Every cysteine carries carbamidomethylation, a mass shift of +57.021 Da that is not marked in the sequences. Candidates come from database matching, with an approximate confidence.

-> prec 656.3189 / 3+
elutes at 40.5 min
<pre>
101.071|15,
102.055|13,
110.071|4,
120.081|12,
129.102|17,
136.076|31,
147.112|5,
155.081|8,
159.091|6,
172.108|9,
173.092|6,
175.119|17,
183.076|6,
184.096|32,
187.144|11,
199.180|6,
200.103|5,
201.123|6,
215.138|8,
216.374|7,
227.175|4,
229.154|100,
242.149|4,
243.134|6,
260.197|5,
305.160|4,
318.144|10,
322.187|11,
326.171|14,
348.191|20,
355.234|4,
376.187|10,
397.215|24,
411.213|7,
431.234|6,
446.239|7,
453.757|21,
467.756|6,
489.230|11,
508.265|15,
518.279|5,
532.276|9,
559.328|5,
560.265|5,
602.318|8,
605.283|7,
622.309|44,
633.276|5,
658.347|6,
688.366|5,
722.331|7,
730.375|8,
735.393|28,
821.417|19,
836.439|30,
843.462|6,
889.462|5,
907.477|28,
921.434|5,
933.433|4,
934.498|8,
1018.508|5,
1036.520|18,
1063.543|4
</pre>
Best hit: YNQLK[+100.0160]DAIAQAEM[+15.9949]DLK, 0.90
Chemical formula: C84H135N21O31S
Monoisotopic mass: 1965.9354 Da
Precursor mass error: -0.2 ppm
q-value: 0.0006
Protein match: Calcium uniporter protein, mitochondrial (Mcu, Q3UMR5)
Protein's organism: Mus musculus
Stretches of unproven order: Y1-A7, A9-Q10, A11-D14
Peak assignments:
* 101.071 = immonium Q
* 102.055 = immonium E
* 129.102 = y1-H2O
* 136.076 = immonium Y
* 147.112 = y1
* 260.197 = y2
* 722.331 = y6
* 921.434 = y8
* 933.433 = b7

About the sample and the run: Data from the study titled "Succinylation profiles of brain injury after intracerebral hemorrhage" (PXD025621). Sample species: Mus musculus. Brain tissue lysed in urea buffer with nicotinamide and trichostatin A, trypsin-digested, succinyllysine peptides enriched with antibody beads, C18 ZipTip desalting; EASY-nLC 1200 reverse-phase gradient, Q Exactive HF(-X) data-dependent HCD, label-free quantification. Sample conditions: strain: C57BL/6; material: brain tissue; treatment: sham (saline injection); time: 3 days after surgery; extract: succinyllysine-enriched peptides. enzyme=trypsin. Data were collected with HCD fragmentation on Q Exactive HF.